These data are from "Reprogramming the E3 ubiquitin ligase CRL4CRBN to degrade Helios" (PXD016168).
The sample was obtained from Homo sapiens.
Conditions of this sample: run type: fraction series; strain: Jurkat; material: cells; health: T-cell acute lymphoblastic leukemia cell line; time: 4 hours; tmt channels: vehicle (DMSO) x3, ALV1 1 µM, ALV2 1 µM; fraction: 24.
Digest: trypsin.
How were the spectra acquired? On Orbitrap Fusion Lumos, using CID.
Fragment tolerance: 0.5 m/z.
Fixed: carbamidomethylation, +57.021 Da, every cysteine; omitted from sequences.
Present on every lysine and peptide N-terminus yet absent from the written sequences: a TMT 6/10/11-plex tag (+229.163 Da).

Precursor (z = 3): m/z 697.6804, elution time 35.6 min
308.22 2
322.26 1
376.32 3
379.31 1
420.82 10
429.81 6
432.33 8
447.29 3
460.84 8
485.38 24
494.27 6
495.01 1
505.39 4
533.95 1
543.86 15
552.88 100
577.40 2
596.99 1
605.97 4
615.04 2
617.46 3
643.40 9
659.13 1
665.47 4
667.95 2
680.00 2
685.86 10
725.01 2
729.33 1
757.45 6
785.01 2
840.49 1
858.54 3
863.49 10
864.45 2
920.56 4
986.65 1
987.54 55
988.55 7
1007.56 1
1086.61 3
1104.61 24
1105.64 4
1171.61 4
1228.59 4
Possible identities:
* GCPVNTEPSGPTCEK (99%)
Mods: only the fixed ones
Elemental formula: C81[13C]8H145N21[15N]2O30S2
Precursor error: +0.7 ppm
Matched intensity: 92%
Bonds covered: 11 of 14
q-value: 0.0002
Organism: Homo sapiens
Residues whose order the peaks leave open: G1-C2, P3-V4, P11-T12
What each peak is: y1+ (376.32); b6-H2O++ (420.82); b6++ (429.81); y5++ (432.33); b2+ (447.29); y6++ (460.84); b7-H2O++ (485.38); b7++ (494.27); y2+ (505.39); y8-H2O++ (543.86); y8++ (552.88); b9-H2O++ (577.40); b10-H2O++ (605.97); y9++ (617.46); b4+ (643.40); y3+ (665.47); y10++ (667.95); b5+ (757.45); b13-H2O++ (785.01); y5+ (863.49); y5+ isotope (864.45); y6+ (920.56); b7+ (987.54); b7+ isotope (988.55); y7+ (1007.56); y8-H2O+ (1086.61); y8+ (1104.61); y8+ isotope (1105.64); b9+ (1171.61); b10+ (1228.59)